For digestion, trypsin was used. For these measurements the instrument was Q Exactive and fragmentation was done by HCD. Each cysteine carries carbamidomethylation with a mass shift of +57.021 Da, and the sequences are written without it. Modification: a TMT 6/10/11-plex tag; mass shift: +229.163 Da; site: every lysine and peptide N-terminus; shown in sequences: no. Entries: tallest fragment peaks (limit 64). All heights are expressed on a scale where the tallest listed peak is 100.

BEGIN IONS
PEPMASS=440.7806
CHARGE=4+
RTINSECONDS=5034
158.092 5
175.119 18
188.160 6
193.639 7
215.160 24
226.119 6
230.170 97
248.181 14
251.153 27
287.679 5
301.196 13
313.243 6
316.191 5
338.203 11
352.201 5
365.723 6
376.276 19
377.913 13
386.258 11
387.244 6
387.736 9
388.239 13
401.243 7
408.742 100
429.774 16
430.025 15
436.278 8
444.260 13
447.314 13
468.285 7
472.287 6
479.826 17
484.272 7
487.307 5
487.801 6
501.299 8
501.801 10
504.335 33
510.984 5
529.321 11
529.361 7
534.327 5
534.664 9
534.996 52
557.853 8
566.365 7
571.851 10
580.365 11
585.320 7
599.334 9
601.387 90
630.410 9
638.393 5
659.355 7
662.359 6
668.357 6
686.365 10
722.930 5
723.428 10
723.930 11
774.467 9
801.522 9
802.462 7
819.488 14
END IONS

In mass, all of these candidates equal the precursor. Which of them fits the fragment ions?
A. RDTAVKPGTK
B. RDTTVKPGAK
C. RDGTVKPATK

Choose B, RDTTVKPGAK. b and y ions matched in the spectrum: 5 for A, 15 for B and 6 for C.

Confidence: very strong
Ions assigned: 230.170: cleaved tag | 601.387: y_4 | 504.335: y_3 | 251.153: b_2^2+ | 376.276: y_1 | 479.826: y_5^2+ | 301.196: y_4^2+ | 447.314: y_2 | 580.365: b_6^2+ | 571.851: b_6-NH3^2+ | 686.365: b_4-NH3 | 774.467: a_5 | 630.410: y_8^2+ | 436.278: p-H2O^4+ | 501.299: b_2 | 802.462: b_5 | 484.272: b_2-NH3 | 529.361: y_6^2+ | 585.320: b_3-NH3 | 193.639: b_1^2+ | 226.119: int(PGA) | 387.244: b_6^3+ | 487.307: y_3-NH3 | 352.201: b_4^2+